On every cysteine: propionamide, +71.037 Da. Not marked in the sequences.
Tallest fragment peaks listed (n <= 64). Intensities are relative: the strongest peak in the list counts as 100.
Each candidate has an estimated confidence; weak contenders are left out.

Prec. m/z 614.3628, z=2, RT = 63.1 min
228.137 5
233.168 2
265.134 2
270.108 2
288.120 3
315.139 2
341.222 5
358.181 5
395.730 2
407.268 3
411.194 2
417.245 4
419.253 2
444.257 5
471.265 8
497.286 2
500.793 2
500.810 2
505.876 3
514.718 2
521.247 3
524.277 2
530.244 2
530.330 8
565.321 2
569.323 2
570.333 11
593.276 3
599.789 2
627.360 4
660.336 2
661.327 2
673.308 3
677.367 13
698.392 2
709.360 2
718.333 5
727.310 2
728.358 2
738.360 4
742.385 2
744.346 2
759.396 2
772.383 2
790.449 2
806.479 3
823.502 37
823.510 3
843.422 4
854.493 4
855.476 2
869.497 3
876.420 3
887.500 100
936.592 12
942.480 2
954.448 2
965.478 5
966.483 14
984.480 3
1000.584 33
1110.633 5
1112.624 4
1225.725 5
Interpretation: VQIPIM[+15.9949]LVGNK, very high
Chemical formula: C55H98N14O15S
Share of listed intensity explained: 65%
Bond coverage: 6 of 10
From protein: GTP-binding protein Rheb (RHEB, Q15382)
Protein's organism: Homo sapiens
Neutral mass: 1226.711 Da
Order taken from the database: V1-Q2, V8-K11
Matched peaks:
- 417.245: y(4)
- 530.330: y(5)
- 677.367: y(6)
- 790.449: y(7)
- 395.730: y(7)++
- 887.500: y(8)
- 444.257: y(8)++
- 1000.584: y(9)
- 500.793: y(9)++
- 228.137: b(2)
- 341.222: b(3)
- 698.392: b(6)
- 660.336: y(6)-NH3
- 823.502: y(8)-CH4SO
- 936.592: y(9)-CH4SO
- 358.181: PIM[+15.9949] internal
- 471.265: IPIM[+15.9949] internal
- 570.333: PIM[+15.9949]LV internal

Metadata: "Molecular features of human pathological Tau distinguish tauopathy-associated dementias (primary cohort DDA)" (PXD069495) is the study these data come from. Taxonomy: Homo sapiens. Sample conditions: material: cerebral cortex; clinical group: chronic traumatic encephalopathy; extract: sarkosyl-insoluble fraction. Digestion enzyme: trypsin. Recorded on timsTOF Pro.